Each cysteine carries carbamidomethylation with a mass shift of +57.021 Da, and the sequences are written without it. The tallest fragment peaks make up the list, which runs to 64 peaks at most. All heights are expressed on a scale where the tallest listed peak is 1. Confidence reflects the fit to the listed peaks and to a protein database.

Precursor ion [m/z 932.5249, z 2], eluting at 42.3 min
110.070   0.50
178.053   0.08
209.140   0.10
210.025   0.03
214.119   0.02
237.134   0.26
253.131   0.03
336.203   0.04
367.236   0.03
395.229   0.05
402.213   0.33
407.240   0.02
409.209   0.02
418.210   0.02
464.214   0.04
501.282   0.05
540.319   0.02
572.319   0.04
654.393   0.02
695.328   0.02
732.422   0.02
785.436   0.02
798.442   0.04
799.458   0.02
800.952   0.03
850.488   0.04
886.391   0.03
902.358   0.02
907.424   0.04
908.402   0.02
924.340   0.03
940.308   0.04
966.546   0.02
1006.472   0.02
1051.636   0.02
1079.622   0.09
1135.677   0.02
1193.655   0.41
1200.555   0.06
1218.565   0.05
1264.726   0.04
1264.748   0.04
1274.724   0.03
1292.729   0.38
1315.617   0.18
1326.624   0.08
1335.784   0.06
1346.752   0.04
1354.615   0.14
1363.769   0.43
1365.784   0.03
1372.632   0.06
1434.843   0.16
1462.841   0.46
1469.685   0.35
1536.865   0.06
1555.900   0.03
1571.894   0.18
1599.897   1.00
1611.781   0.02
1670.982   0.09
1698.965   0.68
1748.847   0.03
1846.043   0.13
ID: VLDAVRGSPAINVAVHVF
ID confidence: 0.99
Mods: none; Chemical formula: C85H138N24O23; Calculated mass: 1863.0367 Da; Explained intensity: 73%; Backbone bonds with an ion: 11 of 17; From protein: Transthyretin (TTR, P02766); Residues: 36-53
Interpreted peaks:
y3: 402.213
y4: 501.282
y5: 572.319
y7: 785.436
y15: 1536.865
b6: 654.393
b8: 798.442
b10: 966.546
b11: 1079.622
b11^2+: 540.319
b12: 1193.655
b13: 1292.729
b14: 1363.769
b15: 1462.841
b16: 1599.897
b17: 1698.965
b13-H2O: 1274.724
b14-NH3: 1346.752
a15: 1434.843
a16: 1571.894
VH-CO internal: 209.140
NV internal: 214.119
VH internal: 237.134
VHV internal: 336.203
VAVH internal: 407.240
imm H: 110.070

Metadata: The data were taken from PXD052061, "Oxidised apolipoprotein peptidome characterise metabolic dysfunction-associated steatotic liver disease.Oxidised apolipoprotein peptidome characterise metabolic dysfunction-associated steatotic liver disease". This sample is of Homo sapiens origin. Experimental condition: material: serum. Keep in mind that nobody digested this sample with a protease before measuring it. Instrument = Q Exactive.